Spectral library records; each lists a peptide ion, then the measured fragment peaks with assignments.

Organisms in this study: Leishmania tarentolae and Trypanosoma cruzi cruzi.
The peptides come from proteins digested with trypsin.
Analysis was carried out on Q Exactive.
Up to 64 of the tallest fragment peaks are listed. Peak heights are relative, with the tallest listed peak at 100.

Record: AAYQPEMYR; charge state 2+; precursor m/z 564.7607
84.045;4% [Imm-E-H2O]
91.347;3%
97.513;16%
101.071;11% [Imm-Q]
115.087;16% [a2]
136.076;100% [Imm-Y]
143.081;5% [b2]
170.321;4%
175.119;9% [y1]
180.064;4%
181.096;24%
207.113;6%
292.129;24% [int(YQ)]
306.147;6% [b3]
323.171;7%
348.162;7% [y5^2+]
384.963;4%
403.189;7% [y6-H2O^2+]
442.406;4%
469.223;9% [y3]
678.292;8% [y5-NH3]
695.316;92% [y5]
806.349;15% [y6-NH3]
823.378;19% [y6]
986.436;9% [y7]
Estimated confidence: 0.99

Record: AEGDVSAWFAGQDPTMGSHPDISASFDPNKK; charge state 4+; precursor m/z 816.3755
227.066;4%
244.092;9% [int(QD)]
257.124;9% [int(AGQ)]
258.125;10% [int(AW)]
272.174;5%
275.209;8% [y2]
276.134;5% [int(FAG)]
282.121;7% [int(GSH)]
284.088;19% [int(EGD-H2O)]
301.113;14% [int(GQD)]
302.098;5% [int(EGD)]
306.160;13% [int(WF-CO)]
310.118;4%
323.171;6%
327.134;4%
334.155;8% [int(WF)]
340.198;15% [int(PNK)]
345.157;13% [int(SAW)]
355.126;7% [b4-H2O]
355.166;5%
359.159;4% [int(GDVS)]
372.152;13% [int(AGQD)]
373.135;20% [b4]
383.155;5%
405.191;10% [int(AWF)]
442.158;6%
444.212;13% [a5]
468.298;5%
469.278;7% [y4-NH3]
472.203;13% [b5]
474.202;4% [int(PTMGS)]
474.299;5%
486.304;100% [y4]
513.198;9%
519.221;12%
541.226;7% [b6-H2O]
559.232;6% [b6]
611.260;14% [int(PTMGSH)]
616.268;4%
630.273;16% [b7]
705.299;8%
709.338;8%
748.402;6% [y6]
788.360;5%
798.343;8% [b8-H2O]
822.429;8%
833.369;5%
834.373;6%
835.428;7% [y7]
906.456;4% [y8]
963.423;9% [b9]
964.974;8% [y18^2+]
965.456;8%
965.976;8%
993.502;8% [y9]
1008.498;6%
1022.470;4% [y19^2+]
1106.585;4% [y10]
1107.592;5% [y10 13C]
1318.663;29% [y12]
1443.625;19%
1558.655;5%
2405.402;4%
3021.743;4%
Estimated confidence: 0.99

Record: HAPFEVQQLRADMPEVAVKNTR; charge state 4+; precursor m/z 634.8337
181.108;45% [a2]
183.149;6%
209.103;100% [b2]
210.025;36%
211.009;5%
217.133;19% [int(PF-CO)]
227.101;7% [int(PE)]
245.128;12% [int(PF)]
258.037;5%
309.188;8% [y5^2+]
325.185;8%
344.707;10% [y6^2+]
374.170;16% [int(PFE)]
390.208;15% [y3]
394.240;8% [y7^2+]
473.235;4% [int(PFEV)]
476.209;5%
507.292;14% [y9^2+]
518.302;22% [y4]
592.805;9%
617.372;26% [y5]
639.343;8% [b11^2+]
639.676;12%
672.367;8%
673.031;8%
688.408;34% [y6]
696.853;12% [b12^2+]
705.054;4%
712.350;5%
743.890;4% [y13^2+]
744.722;7%
762.372;20% [b13^2+]
771.067;6%
771.879;4%
776.745;24% [y20^3+]
777.074;60% [y20^3+ 13C]
787.476;13% [y7]
800.755;8%
800.933;6%
864.466;12% [y15^2+]
875.424;19% [b15^2+]
916.508;5% [y8]
921.436;5%
925.454;5%
928.489;15% [y16^2+]
928.994;20% [y16^2+ 13C]
978.020;9% [y17^2+]
978.532;16%
1013.572;10% [y9]
1034.036;4% [y18-NH3^2+]
1042.548;25% [y18^2+]
1043.047;36% [y18^2+ 13C]
1043.529;6%
1116.079;19% [y19^2+]
1116.363;5%
1116.581;33% [y19^2+ 13C]
1144.618;5% [y10]
1184.600;4%
1185.604;4%
1315.646;7%
1316.651;10%
1541.742;5%
1542.750;6%
2187.509;5%
Estimated confidence: 0.99